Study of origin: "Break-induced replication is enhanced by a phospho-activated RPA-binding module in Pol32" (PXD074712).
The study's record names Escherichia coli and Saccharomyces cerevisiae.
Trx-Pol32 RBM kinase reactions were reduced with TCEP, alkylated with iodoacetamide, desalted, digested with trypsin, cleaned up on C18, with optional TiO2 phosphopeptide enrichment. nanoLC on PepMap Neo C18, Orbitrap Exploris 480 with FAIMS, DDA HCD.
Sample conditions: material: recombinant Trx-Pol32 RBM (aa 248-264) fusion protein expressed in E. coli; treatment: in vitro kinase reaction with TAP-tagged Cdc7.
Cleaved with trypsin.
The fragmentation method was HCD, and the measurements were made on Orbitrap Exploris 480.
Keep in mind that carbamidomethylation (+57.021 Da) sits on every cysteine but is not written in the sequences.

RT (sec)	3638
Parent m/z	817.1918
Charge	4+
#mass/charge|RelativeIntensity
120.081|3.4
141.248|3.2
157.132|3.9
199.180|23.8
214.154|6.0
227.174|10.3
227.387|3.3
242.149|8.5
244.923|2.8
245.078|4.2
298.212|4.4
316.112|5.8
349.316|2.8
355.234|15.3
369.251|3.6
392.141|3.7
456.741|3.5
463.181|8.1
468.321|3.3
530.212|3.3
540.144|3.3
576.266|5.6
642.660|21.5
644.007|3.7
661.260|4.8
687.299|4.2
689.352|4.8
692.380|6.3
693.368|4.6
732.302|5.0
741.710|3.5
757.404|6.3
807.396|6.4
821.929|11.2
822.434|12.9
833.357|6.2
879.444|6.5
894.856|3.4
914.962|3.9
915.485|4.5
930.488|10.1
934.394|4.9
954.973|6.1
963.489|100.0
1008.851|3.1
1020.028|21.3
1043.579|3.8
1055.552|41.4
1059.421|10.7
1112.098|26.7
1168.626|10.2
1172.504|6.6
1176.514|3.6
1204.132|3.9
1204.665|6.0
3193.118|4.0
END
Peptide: LLQLFDEAILALPADEKPRPIDDEFQLR
Confidence in the match: 99%
Formula: C149H237N37O45; Calculated monoisotopic mass: 3264.7394 Da; Share of listed intensity explained: 78%; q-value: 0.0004; Protein's organism: Escherichia coli; Neutral mass: 3264.738 Da; Specificity: one end was not made by the enzyme; Order not shown by the fragments: F5-E7, P18-D22, E24-R28
Annotated peaks: imm. F = 120.081 | a2 = 199.180 | int(LQ-CO) = 214.154 | b2 = 227.174 | int(LQ) = 242.149 | int(DE) = 245.078 | int(AIL) = 298.212 | int(DEA) = 316.112 | b3 = 355.234 | int(AILA) = 369.251 | int(FDEA) = 463.181 | b4 = 468.321 | y16+++ = 642.660 | y5 = 692.380 | y11++ = 693.368 | y12++ = 757.404 | y6 = 807.396 | y13++ = 821.929 | y13++ M+1 = 822.434 | y14++ = 879.444 | y15++ = 914.962 | b8 = 930.488 | y16-NH3++ = 954.973 | y16++ = 963.489 | y17++ = 1020.028 | b9 = 1043.579 | y18++ = 1055.552 | y19++ = 1112.098 | y20++ = 1168.626 | y21++ = 1204.132